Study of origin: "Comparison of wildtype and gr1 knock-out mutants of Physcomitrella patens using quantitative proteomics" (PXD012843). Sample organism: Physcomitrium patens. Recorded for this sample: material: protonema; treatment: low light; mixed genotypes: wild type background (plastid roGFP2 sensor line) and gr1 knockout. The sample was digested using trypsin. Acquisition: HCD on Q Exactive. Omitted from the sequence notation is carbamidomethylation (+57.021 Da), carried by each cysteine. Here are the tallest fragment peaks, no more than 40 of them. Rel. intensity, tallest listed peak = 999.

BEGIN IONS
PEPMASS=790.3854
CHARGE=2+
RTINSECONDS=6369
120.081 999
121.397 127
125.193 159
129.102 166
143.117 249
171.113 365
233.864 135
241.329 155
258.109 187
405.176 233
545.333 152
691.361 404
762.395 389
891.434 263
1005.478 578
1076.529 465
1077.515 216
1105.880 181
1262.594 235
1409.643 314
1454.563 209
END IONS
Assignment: VAFGEANEASSADALK
Certainty: 0.90
PTMs: none
Formula: C67H106N18O26
Precursor error: +2.3 ppm
Share of listed intensity explained: 78%
Cleavages seen: 7 of 15
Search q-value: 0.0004
Protein match: Uncharacterized protein (LOC112285486, A9T8N7)
Organism: Physcomitrium patens
Ion assignments: {"immonium F": 120.081, "y1-H2O": 129.102, "a2": 143.117, "b2": 171.113, "int. GEA": 258.109, "int. AFGE": 405.176, "y7": 691.361, "y8": 762.395, "y9": 891.434, "y10": 1005.478, "y11": 1076.529, "y13": 1262.594, "y14": 1409.643}